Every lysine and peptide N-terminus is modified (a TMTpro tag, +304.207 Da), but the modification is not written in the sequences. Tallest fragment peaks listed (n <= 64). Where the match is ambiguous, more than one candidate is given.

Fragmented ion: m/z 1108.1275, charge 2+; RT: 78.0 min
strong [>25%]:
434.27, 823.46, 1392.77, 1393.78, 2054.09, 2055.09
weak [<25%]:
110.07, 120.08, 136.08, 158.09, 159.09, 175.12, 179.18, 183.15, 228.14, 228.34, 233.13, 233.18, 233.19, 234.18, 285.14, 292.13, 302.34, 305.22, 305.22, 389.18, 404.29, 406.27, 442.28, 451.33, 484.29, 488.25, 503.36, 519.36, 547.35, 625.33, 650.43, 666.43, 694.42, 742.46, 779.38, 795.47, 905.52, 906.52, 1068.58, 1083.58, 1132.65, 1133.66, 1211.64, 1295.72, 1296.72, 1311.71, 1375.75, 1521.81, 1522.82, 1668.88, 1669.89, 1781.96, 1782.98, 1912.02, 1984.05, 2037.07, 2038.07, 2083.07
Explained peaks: 175.12 (y1 +R), 742.46 (y6), 905.52 (y7 +Y), 1132.65 (y10 +GAV), 1295.72 (y11 +Y), 1392.77 (y12 +P), 1521.81 (y13 +E), 1668.88 (y14 +F), 1781.96 (y15 +L), 434.27 (b1 +E), 547.35 (b2 +L), 694.42 (b3 +F), 823.46 (b4 +E), 1083.58 (b6 +PY), 1211.64 (b8 +GA), 158.09 (y1-NH3), 484.29 (y4-NH3), 1375.75 (y12-NH3), 406.27 (a1), 519.36 (a2), 666.43 (a3), 228.14 (int GAV), 292.13 (int YGA), 389.18 (int PYGA), 488.25 (int PYGAV), 120.08 (imm F), 136.08 (imm Y), 305.22 (tag ion), 906.52 (y7 isotope), 1133.66 (y10 isotope), 1296.72 (y11 isotope), 1393.78 (y12 isotope)
Peptide: ELFEPYGAVYQINVLR, very high
Modified residues: only the fixed ones
Mass error: +17.8 ppm
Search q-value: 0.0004
Protein: CUGBP Elav-like family member 2 (Celf2, Q9Z0H4)
Taxon: Mus musculus
Residues whose order the peaks leave open: G7-A8, Q11-L15

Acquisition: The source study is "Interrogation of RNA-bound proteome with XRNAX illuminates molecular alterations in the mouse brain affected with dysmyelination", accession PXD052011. The origin of the sample is Mus musculus. Experimental condition: material: whole brain. Cleavage enzyme: trypsin. Run on Q Exactive HF-X, fragmented with HCD.